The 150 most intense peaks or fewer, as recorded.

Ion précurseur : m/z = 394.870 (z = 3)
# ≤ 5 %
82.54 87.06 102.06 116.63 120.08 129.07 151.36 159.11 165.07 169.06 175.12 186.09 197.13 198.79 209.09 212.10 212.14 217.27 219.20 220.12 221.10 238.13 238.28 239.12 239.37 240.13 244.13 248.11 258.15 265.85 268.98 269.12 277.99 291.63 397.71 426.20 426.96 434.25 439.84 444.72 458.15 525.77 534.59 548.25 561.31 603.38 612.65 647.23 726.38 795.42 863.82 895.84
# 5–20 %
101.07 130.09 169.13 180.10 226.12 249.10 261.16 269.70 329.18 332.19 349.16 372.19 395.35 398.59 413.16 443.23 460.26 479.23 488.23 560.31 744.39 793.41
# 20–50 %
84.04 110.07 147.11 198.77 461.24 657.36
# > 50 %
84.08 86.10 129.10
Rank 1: IM[+15.9949]QHPVAENK (0.99)
Modifications: oxidation on M2; Bonds covered: 7 of 9; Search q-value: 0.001; Source protein: ABC transporter permease (FUT82_07590, A0A0B7H0Z1); Residues whose order the peaks leave open: I1-Q3
Matched peaks: {"86.10": "Imm-L/I", "129.10": "y1-H2O", "84.08": "Imm-K-NH3", "657.36": "y6", "110.07": "Imm-H", "84.04": "Imm-E-H2O", "461.24": "y4", "147.11": "y1", "443.23": "y4-H2O", "130.09": "y1-NH3", "261.16": "y2", "101.07": "Imm-Q", "793.41": "b7", "413.16": "int. M[+15.9949]QH", "560.31": "y5", "372.19": "y3-H2O", "329.18": "y6 2+", "197.13": "b2-CH4SO", "244.13": "y2-NH3", "87.06": "Imm-N", "102.06": "Imm-E", "561.31": "y5 M+1", "397.71": "y7 2+"}

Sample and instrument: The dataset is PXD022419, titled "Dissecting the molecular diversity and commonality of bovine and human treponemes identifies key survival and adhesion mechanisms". Sample details: organism: Treponema phagedenis; material: cell pellet. Proteolysis was carried out with trypsin. Acquisition was done on Q Exactive.